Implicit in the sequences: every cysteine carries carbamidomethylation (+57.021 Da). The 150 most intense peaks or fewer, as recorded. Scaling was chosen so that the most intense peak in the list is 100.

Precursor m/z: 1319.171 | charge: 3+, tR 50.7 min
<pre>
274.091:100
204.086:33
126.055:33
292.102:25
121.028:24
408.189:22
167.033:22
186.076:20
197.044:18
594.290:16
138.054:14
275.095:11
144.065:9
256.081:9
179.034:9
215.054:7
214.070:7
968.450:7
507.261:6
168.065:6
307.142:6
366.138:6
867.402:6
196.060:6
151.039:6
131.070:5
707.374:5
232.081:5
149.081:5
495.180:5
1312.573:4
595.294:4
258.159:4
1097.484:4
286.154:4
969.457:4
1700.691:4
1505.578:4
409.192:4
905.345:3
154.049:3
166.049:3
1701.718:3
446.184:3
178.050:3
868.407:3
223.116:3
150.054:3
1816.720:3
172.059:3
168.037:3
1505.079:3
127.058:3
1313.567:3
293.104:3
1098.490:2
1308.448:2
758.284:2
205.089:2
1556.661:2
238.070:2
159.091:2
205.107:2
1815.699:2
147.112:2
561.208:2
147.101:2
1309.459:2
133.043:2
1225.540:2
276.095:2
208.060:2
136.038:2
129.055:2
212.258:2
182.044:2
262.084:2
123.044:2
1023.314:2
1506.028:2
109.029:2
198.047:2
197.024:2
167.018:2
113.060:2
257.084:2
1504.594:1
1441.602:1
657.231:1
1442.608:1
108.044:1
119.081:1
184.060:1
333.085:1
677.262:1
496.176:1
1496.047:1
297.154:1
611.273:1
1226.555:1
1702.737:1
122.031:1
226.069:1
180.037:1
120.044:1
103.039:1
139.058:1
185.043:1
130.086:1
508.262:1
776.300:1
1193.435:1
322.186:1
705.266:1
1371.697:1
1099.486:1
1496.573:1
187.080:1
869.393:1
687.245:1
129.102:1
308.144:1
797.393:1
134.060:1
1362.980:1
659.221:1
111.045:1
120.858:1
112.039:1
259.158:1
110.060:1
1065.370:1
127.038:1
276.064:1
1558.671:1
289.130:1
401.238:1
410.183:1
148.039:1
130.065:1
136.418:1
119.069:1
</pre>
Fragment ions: 147.112: y1; 307.142: y2; 408.189: y3; 507.261: y4; 594.290: y5; 707.374: y6; 867.402: y7; 968.450: y8; 1097.484: y9; 1225.540: y10; 1312.573: y11; 1441.602: y12; 1556.661: y13; 1700.691: y15; 286.154: b2; 446.184: b3; 561.208: b4; 705.266: b6; 776.300: b7; 905.345: b8; 1193.435: b10; 1308.448: b11; 129.102: y1-18; 130.086: y1-17; 289.130: y2-18; 758.284: b7-18; 258.159: a2; 138.054: HexNAc fragment oxonium; 144.065: HexNAc fragment oxonium; 168.065: HexNAc-2H2O oxonium; 186.076: HexNAc-H2O oxonium; 204.086: HexNAc oxonium; 274.091: NeuAc-H2O oxonium; 292.102: NeuAc oxonium; 366.138: HexHexNAc oxonium; 657.231: HexHexNAcNeuAc oxonium; 1504.594: Y0^2+; 262.084: int(TC); 276.064: int(CD); 333.085: int(CDG); 401.238: int(LSVT); 133.043: immonium C(cam); 159.091: immonium W; 139.058: HexNAc fragment oxonium isotope; 187.080: HexNAc-H2O oxonium isotope; 205.089: HexNAc oxonium isotope; 275.095: NeuAc-H2O oxonium isotope; 293.104: NeuAc oxonium isotope; 308.144: y2 isotope; 409.192: y3 isotope; 508.262: y4 isotope; 595.294: y5 isotope; 868.407: y7 isotope; 969.457: y8 isotope; 1098.490: y9 isotope; 1099.486: y9 2nd isotope; 1226.555: y10 isotope; 1309.459: b11 isotope; 1313.567: y11 isotope; 1442.608: y12 isotope
Proposed peptides: {"WVCDGSAECQDGSDESQETCLSVTCK and O-linked sugar of composition HexNAc1Hex1NeuAc2 (+947.323 Da), position not fixed by the fragments": "90%"}

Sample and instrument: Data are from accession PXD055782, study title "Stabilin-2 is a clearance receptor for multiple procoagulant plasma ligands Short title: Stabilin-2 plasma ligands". The specimen is from Homo sapiens. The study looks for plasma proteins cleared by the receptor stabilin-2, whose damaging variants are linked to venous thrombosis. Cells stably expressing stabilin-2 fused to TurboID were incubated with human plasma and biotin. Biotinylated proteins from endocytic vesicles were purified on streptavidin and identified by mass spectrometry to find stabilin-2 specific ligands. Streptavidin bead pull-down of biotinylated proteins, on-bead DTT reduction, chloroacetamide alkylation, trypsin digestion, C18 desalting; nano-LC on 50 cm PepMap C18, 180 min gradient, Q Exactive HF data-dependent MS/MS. Conditions of this sample: material: cultured cells incubated with human plasma; treatment: human plasma and biotin (TurboID proximity labeling); extract: streptavidin pull-down of biotinylated proteins. Proteins were subjected to digestion with trypsin. Note that fragmentation was by HCD.